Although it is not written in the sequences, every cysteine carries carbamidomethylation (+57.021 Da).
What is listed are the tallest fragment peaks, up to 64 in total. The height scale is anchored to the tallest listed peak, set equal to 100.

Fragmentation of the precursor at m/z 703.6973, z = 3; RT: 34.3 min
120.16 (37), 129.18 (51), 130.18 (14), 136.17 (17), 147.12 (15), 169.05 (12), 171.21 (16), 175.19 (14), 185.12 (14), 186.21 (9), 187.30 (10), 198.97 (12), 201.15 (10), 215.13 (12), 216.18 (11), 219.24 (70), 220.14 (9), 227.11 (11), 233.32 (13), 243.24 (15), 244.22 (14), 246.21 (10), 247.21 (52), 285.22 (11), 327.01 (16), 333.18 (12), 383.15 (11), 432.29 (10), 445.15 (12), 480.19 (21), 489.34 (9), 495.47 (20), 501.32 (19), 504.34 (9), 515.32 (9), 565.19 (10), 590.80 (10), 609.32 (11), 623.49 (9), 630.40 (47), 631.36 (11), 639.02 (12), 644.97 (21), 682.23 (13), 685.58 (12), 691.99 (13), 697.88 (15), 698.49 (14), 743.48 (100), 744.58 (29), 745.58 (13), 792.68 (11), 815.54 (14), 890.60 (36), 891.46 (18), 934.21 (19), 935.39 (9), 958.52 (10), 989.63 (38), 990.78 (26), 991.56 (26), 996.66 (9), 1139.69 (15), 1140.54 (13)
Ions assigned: 120.16 Imm-F | 129.18 y1-H2O | 136.17 Imm-Y | 147.12 y1 | 215.13 a2 | 243.24 b2 | 333.18 y3 | 480.19 y4 | 609.32 y5 | 639.02 y11^2 | 644.97 b12^2 | 697.88 parent-H2O^3 | 792.68 y14^2 | 815.54 b15^2 or b8-H2O | 934.21 y17^2 | 1139.69 y10 | 1140.54 y10+i
Best match: KNAVLGYSHGFNIVEFGEK
How sure: 99%
PTMs: none
Theoretical neutral mass: 2108.0691 Da
Share of listed intensity explained: 26%
Source protein: Ketol-acid reductoisomerase (NADP(+)) (ilvC, P57655)
Neutral mass: 2108.070 Da
Residues whose order the peaks leave open: K1-N2, A3-L5, G6-S8, G10-N12, I13-V14, G17-E18

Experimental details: Organism: Buchnera aphidicola str. APS (Acyrthosiphon pisum). Sample details: strain: APS (symbiont of Acyrthosiphon pisum); material: Buchnera cells isolated from pea aphids; host: Acyrthosiphon pisum line LSR1, 4th instar. Digest: trypsin. Mass spectrometer: Orbitrap Fusion. The fragment scans are low resolution (about ±0.5 m/z).